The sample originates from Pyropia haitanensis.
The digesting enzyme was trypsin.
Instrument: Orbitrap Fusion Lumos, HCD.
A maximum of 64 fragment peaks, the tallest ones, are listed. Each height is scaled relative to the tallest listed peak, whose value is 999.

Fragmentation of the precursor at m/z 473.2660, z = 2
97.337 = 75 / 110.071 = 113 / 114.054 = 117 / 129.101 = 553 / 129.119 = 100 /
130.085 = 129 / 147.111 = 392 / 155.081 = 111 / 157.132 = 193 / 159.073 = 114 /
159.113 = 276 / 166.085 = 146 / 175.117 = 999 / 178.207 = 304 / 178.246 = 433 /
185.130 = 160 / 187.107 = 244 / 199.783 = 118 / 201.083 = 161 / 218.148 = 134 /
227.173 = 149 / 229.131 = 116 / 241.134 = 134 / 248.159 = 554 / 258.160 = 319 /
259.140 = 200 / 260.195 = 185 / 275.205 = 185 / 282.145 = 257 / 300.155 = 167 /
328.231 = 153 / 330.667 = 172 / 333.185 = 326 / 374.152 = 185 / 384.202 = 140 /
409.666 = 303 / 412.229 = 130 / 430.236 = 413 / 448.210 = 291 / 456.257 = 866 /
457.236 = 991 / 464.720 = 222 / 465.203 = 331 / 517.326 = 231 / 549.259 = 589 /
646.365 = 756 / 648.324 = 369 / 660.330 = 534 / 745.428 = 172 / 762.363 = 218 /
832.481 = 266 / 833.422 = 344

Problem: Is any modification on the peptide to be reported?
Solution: Yes, the following: acetylation on the N-terminus.

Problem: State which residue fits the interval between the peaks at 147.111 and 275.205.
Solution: The match is lysine (K): gap 128.094, residue mass 128.095.

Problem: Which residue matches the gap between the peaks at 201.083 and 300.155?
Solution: The difference is 99.072, which corresponds to valine (V), residue mass 99.068.

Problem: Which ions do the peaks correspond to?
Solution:
147.111 y(1) +K
275.205 y(2) +K
517.326 y(4) +EL
646.365 y(5) +E
745.428 y(6) +V
832.481 y(7) +S
114.054 b(1) +[Acetyl]-A
201.083 b(2) +S
300.155 b(3) +V
129.101 y(1)-H2O
130.085 y(1)-NH3
282.145 b(3)-H2O

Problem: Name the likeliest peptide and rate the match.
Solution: [Acetyl]-ASVEELKK [99%]